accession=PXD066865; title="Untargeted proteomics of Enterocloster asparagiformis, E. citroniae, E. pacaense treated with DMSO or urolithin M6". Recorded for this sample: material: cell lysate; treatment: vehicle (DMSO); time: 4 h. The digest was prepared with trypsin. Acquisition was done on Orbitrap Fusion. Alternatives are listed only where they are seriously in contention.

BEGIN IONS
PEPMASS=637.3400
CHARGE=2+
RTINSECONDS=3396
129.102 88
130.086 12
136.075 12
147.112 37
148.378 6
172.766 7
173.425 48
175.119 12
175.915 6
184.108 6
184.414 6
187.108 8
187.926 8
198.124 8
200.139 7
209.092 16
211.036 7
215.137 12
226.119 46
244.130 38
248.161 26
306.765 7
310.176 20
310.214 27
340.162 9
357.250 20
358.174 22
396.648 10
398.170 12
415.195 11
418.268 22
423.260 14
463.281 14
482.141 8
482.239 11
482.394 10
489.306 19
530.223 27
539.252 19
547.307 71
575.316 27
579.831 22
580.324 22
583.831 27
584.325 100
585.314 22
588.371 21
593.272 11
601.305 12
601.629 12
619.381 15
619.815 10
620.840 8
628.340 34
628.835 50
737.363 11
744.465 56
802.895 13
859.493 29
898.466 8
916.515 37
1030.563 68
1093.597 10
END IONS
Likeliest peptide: DKNGN[Deamidated]GVVAGLTK
Posterior probability: 99%
Not ruled out: none
Modified residues: deamidation on N5
Molecular formula: C53H92N16O20
Calculated mass: 1272.6674 Da
Matched intensity: 49%
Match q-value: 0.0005
Fragment matches: 147.112 (y1) | 248.161 (y2) | 418.268 (y4) | 489.306 (y5) | 588.371 (y6) | 744.465 (y8) | 859.493 (y9) | 916.515 (y10) | 1030.563 (y11) | 579.831 (y12^2) | 244.130 (b2) | 358.174 (b3) | 415.195 (b4) | 530.223 (b5) | 129.102 (y1-H2O) | 130.086 (y1-NH3) | 226.119 (b2-H2O) | 340.162 (b3-H2O) | 398.170 (b4-NH3) | 628.340 (p-H2O^2) | 628.835 (p-NH3^2)